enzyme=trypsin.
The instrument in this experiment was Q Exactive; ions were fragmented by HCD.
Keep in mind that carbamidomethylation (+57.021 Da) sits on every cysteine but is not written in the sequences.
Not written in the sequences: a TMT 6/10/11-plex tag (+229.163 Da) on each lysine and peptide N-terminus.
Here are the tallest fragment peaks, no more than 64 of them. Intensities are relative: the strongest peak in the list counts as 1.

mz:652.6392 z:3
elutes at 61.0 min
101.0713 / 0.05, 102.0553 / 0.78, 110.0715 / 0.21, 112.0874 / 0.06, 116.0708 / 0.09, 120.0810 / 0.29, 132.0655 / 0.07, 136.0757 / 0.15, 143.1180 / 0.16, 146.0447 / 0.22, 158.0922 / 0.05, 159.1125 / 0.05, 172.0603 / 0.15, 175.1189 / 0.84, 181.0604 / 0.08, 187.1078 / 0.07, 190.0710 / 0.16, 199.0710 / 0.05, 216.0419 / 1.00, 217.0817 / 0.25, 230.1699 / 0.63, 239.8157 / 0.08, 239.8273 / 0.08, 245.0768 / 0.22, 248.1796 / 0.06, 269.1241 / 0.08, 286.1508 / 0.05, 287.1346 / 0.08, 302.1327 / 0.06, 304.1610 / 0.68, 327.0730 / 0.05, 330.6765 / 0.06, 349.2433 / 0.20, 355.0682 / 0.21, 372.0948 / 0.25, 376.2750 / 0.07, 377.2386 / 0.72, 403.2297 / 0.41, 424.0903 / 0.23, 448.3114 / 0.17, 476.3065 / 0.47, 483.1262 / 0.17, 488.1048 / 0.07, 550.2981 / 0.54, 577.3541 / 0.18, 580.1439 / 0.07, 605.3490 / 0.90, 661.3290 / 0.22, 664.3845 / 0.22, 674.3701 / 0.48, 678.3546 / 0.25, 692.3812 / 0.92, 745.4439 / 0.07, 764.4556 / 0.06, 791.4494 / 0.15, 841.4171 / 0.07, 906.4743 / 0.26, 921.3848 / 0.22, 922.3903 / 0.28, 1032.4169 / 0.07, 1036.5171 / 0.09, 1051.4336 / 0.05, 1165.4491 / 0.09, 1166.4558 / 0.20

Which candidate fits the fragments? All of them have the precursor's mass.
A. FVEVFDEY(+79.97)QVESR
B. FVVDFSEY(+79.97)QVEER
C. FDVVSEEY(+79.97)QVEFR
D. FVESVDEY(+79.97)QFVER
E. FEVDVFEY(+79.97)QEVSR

D, that is, FVESVDEY(+79.97)QFVER. Matched b and y ions: 4 for A, 5 for B, 6 for C, 13 for D and 3 for E.

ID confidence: confident
Fragment ions: 101.07 is imm Q; 102.06 is imm E; 112.09 is imm R-NH3; 120.08 is imm F; 136.08 is imm Y; 158.09 is y1-NH3; 159.11 is internal-SV-CO; 175.12 is y1; 187.11 is internal-SV; 199.07 is internal-ES-H2O; 216.04 is imm Y(ph); 217.08 is internal-ES; 230.17 is intact tag; 245.08 is internal-DE; 286.15 is y2-H2O; 287.13 is y2-NH3; 302.13 is internal-SVD; 304.16 is y2; 330.68 is y5-H2O++; 349.24 is a1; 372.09 is internal-Y(+79.97)Q; 377.24 is b1; 403.23 is y3; 448.31 is a2; 476.31 is b2; 488.10 is internal-DEY(+79.97); 550.30 is y4; 577.35 is a3; 605.35 is b3; 661.33 is y5-NH3; 664.38 is a4; 674.37 is b4-H2O; 678.35 is y5; 692.38 is b4; 791.45 is b5; 906.47 is b6; 921.38 is y6; 1032.42 is y7-H2O; 1165.45 is y8